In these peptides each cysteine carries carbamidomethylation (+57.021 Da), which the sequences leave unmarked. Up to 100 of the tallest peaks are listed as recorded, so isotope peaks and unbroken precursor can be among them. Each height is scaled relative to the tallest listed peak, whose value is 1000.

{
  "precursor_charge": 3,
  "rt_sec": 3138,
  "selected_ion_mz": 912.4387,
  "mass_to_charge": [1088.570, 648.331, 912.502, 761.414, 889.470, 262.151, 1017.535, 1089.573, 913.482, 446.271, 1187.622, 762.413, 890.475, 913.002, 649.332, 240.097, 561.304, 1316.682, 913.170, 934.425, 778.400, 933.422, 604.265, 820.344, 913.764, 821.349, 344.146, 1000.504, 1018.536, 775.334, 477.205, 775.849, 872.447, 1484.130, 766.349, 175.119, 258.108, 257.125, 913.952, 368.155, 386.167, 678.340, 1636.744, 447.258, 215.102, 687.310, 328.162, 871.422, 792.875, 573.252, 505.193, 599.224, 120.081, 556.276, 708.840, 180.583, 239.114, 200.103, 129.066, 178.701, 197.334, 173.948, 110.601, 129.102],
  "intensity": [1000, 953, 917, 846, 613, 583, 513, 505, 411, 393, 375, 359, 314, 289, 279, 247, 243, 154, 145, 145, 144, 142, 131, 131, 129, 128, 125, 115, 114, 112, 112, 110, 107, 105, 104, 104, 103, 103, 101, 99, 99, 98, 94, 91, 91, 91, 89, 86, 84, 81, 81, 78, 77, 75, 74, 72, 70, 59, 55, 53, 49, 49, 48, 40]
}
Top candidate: VDELM[+15.9949]TDITEQQEVAQQISDAISR (firm)
PTMs: oxidation on M5
Chemical formula: C112H187N31O46S
Mass error: -0.9 ppm
Backbone bonds with an ion: 16 of 23
Species: Homo sapiens
Observed mass: 2734.294 Da
Order taken from the database: V1-D2, L4-M5, T6-D7, T9-Q12, A21-I22
Peak labels: y10 (1088.57), y6 (648.33), y7 (761.41), y8 (889.47), y2 (262.15), y9 (1017.54), y10 iso1 (1089.57), y4 (446.27), y11 (1187.62), y7 iso1 (762.41), y8 iso1 (890.48), y6 iso1 (649.33), internal-EQ-H2O (240.10), y5 (561.30), y12 (1316.68), b8 iso1 (934.43), b8 (933.42), b5 (604.27), b7 (820.34), b7 iso1 (821.35), b3 (344.15), y9-NH3 (1000.50), y9 iso1 (1018.54), internal-LM[+15.9949]TD (477.21), y8-NH3 (872.45), y1 (175.12), internal-EQ (258.11), internal-QQ (257.13), internal-EQQ-H2O (368.16), internal-EQQ (386.17), b2 (215.10), b6-H2O (687.31), internal-AQQ (328.16), internal-DELM[+15.9949] (505.19), internal-AQ (200.10)

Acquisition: The sample comes from Homo sapiens. Digestion was done with trypsin. Precursors were fragmented using HCD.